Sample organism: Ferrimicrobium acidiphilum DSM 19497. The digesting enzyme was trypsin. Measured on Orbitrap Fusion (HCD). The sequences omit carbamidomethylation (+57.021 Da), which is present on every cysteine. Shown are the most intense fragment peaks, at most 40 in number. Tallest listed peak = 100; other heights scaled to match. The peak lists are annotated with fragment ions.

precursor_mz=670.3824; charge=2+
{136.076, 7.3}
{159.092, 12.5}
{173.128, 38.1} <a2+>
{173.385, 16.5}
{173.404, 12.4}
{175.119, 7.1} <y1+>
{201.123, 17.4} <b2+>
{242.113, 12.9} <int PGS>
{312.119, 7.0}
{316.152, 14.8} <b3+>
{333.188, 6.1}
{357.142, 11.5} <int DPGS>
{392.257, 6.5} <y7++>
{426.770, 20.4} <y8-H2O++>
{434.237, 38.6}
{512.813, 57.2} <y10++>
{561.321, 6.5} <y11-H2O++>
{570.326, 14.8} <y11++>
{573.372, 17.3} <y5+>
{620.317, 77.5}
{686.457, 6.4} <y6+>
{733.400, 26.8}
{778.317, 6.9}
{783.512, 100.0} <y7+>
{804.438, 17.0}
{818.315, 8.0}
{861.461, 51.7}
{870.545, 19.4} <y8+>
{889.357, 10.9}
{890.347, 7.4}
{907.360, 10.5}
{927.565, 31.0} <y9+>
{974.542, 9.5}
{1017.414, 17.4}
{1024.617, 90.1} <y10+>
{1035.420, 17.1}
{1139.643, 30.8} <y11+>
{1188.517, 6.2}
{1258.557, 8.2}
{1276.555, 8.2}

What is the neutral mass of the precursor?
The expression (m/z − 1.00728) × 2 evaluates to 1338.750 Da.

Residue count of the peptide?
Residue count: 13.

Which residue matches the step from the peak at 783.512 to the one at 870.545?
The separation is 87.033, consistent with serine (S) at residue mass 87.032.

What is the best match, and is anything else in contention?
SIDPGSPISVVIR, 0.99

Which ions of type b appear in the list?
b2 and b3.